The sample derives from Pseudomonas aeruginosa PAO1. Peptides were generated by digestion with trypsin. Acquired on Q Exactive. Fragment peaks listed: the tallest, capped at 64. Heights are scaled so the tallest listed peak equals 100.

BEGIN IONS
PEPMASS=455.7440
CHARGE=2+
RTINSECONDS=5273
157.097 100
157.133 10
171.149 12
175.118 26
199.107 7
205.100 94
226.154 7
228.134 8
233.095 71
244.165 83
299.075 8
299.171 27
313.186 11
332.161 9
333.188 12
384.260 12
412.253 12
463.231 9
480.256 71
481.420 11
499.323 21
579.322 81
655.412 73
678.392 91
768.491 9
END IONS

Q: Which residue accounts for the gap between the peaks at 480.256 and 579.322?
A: For a gap of 99.066, the match is valine (V), with residue mass 99.068.

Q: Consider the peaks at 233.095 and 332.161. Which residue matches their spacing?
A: The residue matching the gap of 99.066 is valine (V), residue mass 99.068.

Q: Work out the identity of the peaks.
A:
y1+	175.118
a2+	205.100
b2+	233.095
b3+	332.161
y3+	333.188
y4-NH3+	463.231
y4+	480.256
y5+	579.322
y6+	678.392

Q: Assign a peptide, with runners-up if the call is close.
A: TMVVFGTR - 99%
Further peaks fit a co-eluting peptide: AAIGVAALPK, charge 2, m/z 455.79; its peaks: y2+ 244.165, b4+ 313.186, b5+ 412.253, y5+ 499.323, y7+ 655.412, y8+ 768.491